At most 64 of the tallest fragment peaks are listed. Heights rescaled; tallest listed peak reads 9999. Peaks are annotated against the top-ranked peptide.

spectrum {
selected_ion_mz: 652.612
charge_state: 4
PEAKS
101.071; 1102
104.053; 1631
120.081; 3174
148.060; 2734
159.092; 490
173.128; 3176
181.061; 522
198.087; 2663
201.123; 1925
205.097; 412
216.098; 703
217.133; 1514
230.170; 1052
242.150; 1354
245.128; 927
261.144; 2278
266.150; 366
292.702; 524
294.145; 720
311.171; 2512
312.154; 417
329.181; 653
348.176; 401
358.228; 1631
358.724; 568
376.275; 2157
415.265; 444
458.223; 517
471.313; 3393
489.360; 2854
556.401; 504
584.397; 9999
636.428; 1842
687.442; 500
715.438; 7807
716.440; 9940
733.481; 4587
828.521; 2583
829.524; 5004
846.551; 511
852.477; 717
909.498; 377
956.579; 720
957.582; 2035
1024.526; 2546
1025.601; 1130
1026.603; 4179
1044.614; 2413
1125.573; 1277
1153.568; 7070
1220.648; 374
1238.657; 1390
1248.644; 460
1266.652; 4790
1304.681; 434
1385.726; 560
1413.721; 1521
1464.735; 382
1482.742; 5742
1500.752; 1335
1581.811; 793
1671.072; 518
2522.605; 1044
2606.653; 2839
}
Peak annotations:
imm. F 120.081
intact tag 230.170
y1 376.275
y2 489.360
y3 636.428
y4 733.481
b6 852.477
b7 909.498
b8 1024.526
a9 1125.573
b9 1153.568
a10 1238.657
b10-H2O 1248.644
b10 1266.652
a11 1385.726
b11 1413.721
b12-H2O 1482.742
b12 1500.752
b13-H2O 1581.811
Peptide: [TMT6plex]-TVIGDHGDELFSVFGAPFLK[TMT6plex]
Certainty: secure, 99%
Close rivals: none
Mods: a TMT 6/10/11-plex tag on the N-terminus and a TMT 6/10/11-plex tag on K20
Calculated monoisotopic mass: 2606.4150 Da
Bonds covered: 11 of 19
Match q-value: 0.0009
Measured neutral mass: 2606.419 Da
Order not fixed by the main ion series: T1-H6, V13-A16

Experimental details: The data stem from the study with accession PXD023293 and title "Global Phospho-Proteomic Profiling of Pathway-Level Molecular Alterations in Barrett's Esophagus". The sample analysed here came from Homo sapiens. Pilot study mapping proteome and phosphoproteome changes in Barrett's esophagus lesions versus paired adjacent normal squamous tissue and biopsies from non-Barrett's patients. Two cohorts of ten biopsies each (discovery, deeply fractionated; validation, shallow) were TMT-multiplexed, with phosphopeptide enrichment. The sample: material: esophageal biopsy; multiplexed: Barrett's esophagus, paired adjacent normal and non-Barrett's control biopsies. Protease: trypsin. The mass spectrometer was Q Exactive HF-X. Note that fragments of known charge are reported as if singly charged.